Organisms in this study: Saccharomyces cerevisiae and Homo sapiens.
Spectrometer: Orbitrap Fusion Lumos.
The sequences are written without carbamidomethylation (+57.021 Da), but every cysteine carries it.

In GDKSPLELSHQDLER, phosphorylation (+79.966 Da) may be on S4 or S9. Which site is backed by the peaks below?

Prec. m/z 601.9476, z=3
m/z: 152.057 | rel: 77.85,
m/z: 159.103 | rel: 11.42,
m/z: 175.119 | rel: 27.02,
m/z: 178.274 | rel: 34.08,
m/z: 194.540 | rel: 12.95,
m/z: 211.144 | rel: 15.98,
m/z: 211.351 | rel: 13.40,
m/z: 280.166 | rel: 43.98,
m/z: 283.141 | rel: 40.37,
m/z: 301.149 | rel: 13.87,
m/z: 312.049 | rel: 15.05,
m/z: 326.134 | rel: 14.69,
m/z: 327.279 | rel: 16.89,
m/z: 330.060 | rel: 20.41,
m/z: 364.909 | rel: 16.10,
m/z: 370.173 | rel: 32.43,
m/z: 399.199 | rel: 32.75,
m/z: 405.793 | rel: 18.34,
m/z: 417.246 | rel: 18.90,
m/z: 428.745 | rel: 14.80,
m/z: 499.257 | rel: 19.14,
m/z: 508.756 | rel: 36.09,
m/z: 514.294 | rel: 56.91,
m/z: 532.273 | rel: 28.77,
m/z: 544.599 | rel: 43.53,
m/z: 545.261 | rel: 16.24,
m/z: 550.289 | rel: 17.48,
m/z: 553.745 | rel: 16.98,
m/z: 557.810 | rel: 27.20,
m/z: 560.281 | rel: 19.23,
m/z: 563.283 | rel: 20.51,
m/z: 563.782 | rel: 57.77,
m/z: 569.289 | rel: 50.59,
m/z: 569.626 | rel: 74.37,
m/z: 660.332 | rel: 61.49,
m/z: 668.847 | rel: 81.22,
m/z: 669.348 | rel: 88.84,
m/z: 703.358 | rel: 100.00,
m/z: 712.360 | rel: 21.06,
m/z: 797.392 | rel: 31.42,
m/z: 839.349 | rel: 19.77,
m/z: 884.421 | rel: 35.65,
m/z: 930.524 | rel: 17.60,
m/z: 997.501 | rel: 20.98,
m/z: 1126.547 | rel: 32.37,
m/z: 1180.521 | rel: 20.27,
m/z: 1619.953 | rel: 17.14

A fit to y9++ at 563.782, y11++ at 668.847 and y7 at 884.421 is obtained with S4 and not with S9. S4 bears the modification, and the peptide is GDKS(ph)PLELSHQDLER.

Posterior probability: 99%
Fragment matches:
y1 +R: 175.119
y3 +LE: 417.246
y4 +D: 532.273
y5 +Q: 660.332
y6 +H: 797.392
y6++: 399.199
y7 +S: 884.421
y8 +L: 997.501
y8++: 499.257
y9 +E: 1126.547
y9++: 563.782
y11++ +PL: 668.847
y13+++ +KS(ph): 544.599
b3 +GDK: 301.149
y12-H3PO4++: 703.358
b3-H2O: 283.141
b4-H3PO4: 370.173
precursor-H3PO4+++: 569.289
internal-PL: 211.144
precursor-H3PO4+++ isotope: 569.626
y11++ isotope: 669.348